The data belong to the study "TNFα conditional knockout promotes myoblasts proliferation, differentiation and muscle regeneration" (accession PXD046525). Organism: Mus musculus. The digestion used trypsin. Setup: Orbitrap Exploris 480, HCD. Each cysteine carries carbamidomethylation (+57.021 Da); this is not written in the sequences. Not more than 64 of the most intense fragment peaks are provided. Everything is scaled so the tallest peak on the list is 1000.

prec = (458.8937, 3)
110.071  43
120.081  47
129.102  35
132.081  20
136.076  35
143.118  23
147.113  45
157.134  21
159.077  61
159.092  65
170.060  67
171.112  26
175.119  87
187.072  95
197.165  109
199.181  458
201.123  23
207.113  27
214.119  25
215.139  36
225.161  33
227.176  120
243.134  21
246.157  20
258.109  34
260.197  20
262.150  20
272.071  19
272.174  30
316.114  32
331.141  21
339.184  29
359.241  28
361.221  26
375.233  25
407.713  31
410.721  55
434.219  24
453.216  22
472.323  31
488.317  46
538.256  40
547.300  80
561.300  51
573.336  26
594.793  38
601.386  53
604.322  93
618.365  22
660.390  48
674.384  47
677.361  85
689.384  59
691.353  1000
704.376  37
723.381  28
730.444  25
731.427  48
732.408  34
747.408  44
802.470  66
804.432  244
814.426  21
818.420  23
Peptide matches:
* WLCTHPELYR (90%)
Modified residues: only the fixed ones
Chemical formula: C63H91N17O16S
Theoretical neutral mass: 1373.6550 Da
Protein match: Paladin (Pald1, P70261)
Observed mass: 1373.659 Da
Residues the ladder does not order: C3-T4, P6-Y9
Fragment annotation:
| m/z | ion |
|---|---|
| 110.071 | imm. H |
| 136.076 | imm. Y |
| 159.092 | imm. W |
| 175.119 | y(1) |
| 272.174 | a(2) |
| 339.184 | y(5)^2 |
| 407.713 | y(6)^2 |
| 453.216 | precursor-NH3^3 |
| 538.256 | y(8)^2 |
| 594.793 | y(9)^2 |
| 677.361 | y(5) |
| 814.426 | y(6) |